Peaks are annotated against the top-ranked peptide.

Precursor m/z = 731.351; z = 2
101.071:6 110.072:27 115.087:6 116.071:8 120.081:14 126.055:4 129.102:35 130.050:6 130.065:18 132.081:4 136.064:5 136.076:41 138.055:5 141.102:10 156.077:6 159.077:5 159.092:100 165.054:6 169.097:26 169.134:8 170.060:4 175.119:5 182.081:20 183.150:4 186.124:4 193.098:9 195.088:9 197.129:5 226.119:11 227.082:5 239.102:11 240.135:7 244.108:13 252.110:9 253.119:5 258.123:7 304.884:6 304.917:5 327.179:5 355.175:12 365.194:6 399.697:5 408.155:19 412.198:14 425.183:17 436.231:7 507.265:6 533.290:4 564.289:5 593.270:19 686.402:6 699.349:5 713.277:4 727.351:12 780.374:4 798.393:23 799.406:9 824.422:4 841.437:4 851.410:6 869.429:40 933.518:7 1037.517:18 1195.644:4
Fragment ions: 182.081 y(1) +Y; 239.102 y(2) +G; 425.183 y(3) +W; 593.270 y(5) +PA; 195.088 b(2) +GH; 252.110 b(3) +G; 365.194 b(4) +I; 436.231 b(5) +A; 507.265 b(6) +A; 564.289 b(7) +G; 727.351 b(8) +Y; 798.393 b(9) +A; 399.697 b(9)^2+; 869.429 b(10) +A; 1037.517 b(12) +PA; 355.175 b(8)-H2O^2+; 780.374 b(9)-H2O; 851.410 b(10)-H2O; 841.437 a(10); 141.102 internal-AP-CO; 169.097 internal-AP; 240.135 internal-AAP; 244.108 internal-WG; 258.123 internal-AW; 412.198 internal-PAWG; 110.072 immonium H; 136.076 immonium Y; 159.092 immonium W
Sequence: GHGIAAGYAAPAWGY (99%)
Modifications: none | Bonds covered: 12 of 14 | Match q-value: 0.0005 | Neutral mass: 1460.687 Da | Order not fixed by the main ion series: G1-H2, P11-A12

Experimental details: Origin (species): Hermetia illucens. Sample details: material: whole larvae; time: fifth-instar larvae, 24 h after challenge; treatment: untreated control; extract: 8 M urea lysate, ultrafiltration filtrate (peptides). Digestion: none; peptides measured without protease treatment. Measured on Q Exactive HF-X (HCD).